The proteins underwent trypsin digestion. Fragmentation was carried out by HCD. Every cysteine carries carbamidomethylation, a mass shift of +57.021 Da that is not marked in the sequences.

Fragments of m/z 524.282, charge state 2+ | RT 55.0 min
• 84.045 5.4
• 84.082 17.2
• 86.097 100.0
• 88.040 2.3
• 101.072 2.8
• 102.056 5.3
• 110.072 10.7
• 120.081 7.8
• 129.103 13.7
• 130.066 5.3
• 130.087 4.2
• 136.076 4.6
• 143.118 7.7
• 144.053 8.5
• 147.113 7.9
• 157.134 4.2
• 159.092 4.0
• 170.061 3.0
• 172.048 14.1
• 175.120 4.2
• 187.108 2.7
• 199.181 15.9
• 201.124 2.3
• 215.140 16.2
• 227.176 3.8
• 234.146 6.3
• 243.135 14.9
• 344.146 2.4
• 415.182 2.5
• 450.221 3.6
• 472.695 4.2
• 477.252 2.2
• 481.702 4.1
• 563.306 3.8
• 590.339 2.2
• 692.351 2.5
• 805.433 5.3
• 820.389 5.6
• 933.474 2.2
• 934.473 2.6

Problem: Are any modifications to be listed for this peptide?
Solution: No, nothing to report.

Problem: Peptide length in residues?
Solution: 9 amino acid residues.

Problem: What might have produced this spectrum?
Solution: LELEITDSK, 0.99

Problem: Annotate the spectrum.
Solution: 84.045 immonium E-H2O, 84.082 immonium K-NH3, 86.097 immonium L/I, 88.040 immonium D, 102.056 immonium E, 129.103 y1-H2O, 130.087 y1-NH3, 147.113 y1, 215.140 a2, 234.146 y2, 243.135 b2, 450.221 y4, 563.306 y5, 692.351 y6, 805.433 y7, 934.473 y8